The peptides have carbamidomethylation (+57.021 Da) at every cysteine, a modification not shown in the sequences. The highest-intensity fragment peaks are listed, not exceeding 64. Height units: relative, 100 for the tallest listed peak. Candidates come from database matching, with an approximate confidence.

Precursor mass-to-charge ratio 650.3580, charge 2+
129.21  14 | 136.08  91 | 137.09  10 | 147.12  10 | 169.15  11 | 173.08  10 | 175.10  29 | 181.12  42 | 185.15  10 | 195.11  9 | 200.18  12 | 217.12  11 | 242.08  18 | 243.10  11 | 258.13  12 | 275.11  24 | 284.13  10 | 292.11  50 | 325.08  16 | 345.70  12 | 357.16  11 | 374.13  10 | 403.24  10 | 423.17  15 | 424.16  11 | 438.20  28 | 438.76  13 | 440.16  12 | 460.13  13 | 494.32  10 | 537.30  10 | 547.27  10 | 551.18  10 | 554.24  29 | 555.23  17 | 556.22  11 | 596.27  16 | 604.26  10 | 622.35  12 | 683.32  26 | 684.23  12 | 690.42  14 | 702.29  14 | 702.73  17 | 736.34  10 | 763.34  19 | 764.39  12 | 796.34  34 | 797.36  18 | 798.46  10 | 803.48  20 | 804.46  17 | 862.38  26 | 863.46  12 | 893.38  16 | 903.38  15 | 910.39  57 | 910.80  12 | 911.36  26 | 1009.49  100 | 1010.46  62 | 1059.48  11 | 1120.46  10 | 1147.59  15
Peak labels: 136.08 imm. Y; 438.20 y3; 862.38 b8; 275.11 y2; 763.34 b7; 423.17 b4; 258.13 y2-17; 863.46 b8 13C; 147.12 y1; 551.18 b5; 537.30 y4; 195.11 b2
Match: HGIDQVLVYQK
Estimated confidence: almost certain, 99%
Modifications: none; Chemical formula: C59H94N16O17; Precursor mass error: +2.4 ppm; Matched intensity: 21%; Bond coverage: 7 of 10; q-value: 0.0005; From protein: Polyamine aminopropyltransferase (speE, Q118C0); Residues: 24-34; Measured neutral mass: 1298.701 Da; Order not shown by the fragments: H1-G2, I3-D4, V6-L7

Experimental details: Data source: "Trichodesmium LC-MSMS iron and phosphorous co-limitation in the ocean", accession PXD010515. Species of origin: Trichodesmium erythraeum IMS101. Sample details: strain: IMS101. The digest was prepared with trypsin. Data acquired on Orbitrap Fusion. Low-resolution MS/MS; allow 0.5 m/z on fragment masses.